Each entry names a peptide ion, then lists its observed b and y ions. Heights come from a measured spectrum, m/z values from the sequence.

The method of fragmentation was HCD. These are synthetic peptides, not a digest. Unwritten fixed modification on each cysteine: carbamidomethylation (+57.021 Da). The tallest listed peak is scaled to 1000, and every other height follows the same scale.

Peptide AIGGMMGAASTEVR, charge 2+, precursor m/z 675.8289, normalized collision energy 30
175.119 : 150 <y1>, 185.128 : 158 <b2>,
242.150 : 53 <b3>, 274.187 : 125 <y2>,
299.171 : 135 <b4>, 403.230 : 27 <y3>,
430.212 : 111 <b5>, 461.227 : 33 <y9^2>,
504.278 : 56 <y4>, 561.252 : 32 <b6>,
591.310 : 177 <y5>, 662.347 : 289 <y6>,
733.384 : 188 <y7>, 790.405 : 1000 <y8>,
921.446 : 687 <y9>, 1052.486 : 108 <y10>,
1109.508 : 115 <y11>, 1166.529 : 651 <y12>

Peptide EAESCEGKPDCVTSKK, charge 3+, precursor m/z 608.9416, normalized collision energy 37
147.113 : 206 <y1>, 201.087 : 206 <b2>,
362.240 : 135 <y3>, 463.287 : 242 <y4>,
467.737 : 205 <y8^2>, 560.295 : 122 <y10^2>,
704.832 : 285 <y12^2>, 722.387 : 182 <y6>,
748.348 : 275 <y13^2>, 812.869 : 154 <y14^2>,
934.466 : 1000 <y8>

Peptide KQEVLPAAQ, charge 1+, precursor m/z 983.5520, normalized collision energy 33
147.076 : 56 <y1>, 218.114 : 168 <y2>,
257.161 : 154 <b2>, 289.151 : 36 <y3>,
386.203 : 1000 <y4>, 485.272 : 249 <b4>,
499.287 : 494 <y5>, 598.356 : 980 <y6>,
695.409 : 52 <b6>, 766.446 : 125 <b7>,
837.483 : 208 <b8>

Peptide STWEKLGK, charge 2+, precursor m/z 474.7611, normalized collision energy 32
147.113 : 372 <y1>, 189.087 : 451 <b2>,
204.134 : 277 <y2>, 317.218 : 183 <y3>,
380.721 : 558 <y6^2>, 431.245 : 408 <y7^2>,
445.313 : 240 <y4>, 574.356 : 583 <y5>,
745.388 : 56 <b6>, 760.435 : 1000 <y6>